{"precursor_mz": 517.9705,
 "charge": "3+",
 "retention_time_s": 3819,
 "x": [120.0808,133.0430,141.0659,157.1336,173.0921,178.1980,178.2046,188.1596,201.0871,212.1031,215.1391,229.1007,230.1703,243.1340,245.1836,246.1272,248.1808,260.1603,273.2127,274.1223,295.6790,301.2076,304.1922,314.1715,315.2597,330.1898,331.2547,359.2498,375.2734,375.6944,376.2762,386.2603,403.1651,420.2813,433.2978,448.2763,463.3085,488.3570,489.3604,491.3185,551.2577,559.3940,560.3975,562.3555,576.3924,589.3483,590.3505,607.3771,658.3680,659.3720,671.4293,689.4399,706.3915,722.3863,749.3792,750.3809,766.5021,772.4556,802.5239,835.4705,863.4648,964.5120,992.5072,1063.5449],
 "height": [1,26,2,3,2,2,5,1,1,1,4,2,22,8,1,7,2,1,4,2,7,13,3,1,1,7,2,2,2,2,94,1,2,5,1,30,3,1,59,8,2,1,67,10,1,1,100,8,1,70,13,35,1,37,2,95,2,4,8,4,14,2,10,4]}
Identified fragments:
b4 590.3505
b5 750.3809
y1 376.2762
y3 560.3975
y2 489.3604
a5 722.3863
y4 689.4399
b2 448.2763
imm(C(cam)) 133.0430
intact tag 230.1703
b6 863.4648
b1 301.2076
y4-H2O 671.4293
b7 992.5072
a4 562.3555
a3 491.3185
y5 802.5239
int. LE 243.1340
int. C(+57.02)L-CO 246.1272
a2 420.2813
a6 835.4705
int. LE-CO 215.1391
a1 273.2127
b8 1063.5449
int. C(+57.02)LE 403.1651
int. C(+57.02)L 274.1223
y1-NH3 359.2498
a7 964.5120
int. EA-CO 173.0921
imm(F) 120.0808
int. LEA 314.1715
y2²⁺ 245.1836
int. EA 201.0871
Likeliest peptide: (+229.16)-AFAAC(+57.02)LEAIK(+229.16)
Estimated probability: 99%
Alternatives: none
PTMs: a TMT 6/10/11-plex tag on the N-terminus, carbamidomethylation on C5 and a TMT 6/10/11-plex tag on K10 | Calculated monoisotopic mass: 1550.8896 Da | Explained intensity: 83% | Bond coverage: 8 of 9 | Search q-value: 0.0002 | Protein: Formimidoyltransferase-cyclodeaminase (Ftcd, Q91XD4) | Location: 415-424 | Neutral mass: 1550.890 Da | Order not shown by the fragments: none

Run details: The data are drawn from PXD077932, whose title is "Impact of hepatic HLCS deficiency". In terms of species, the sample is from Mus musculus. Protein digestion was performed with trypsin. Instrument = Orbitrap Fusion Lumos; fragmentation = HCD.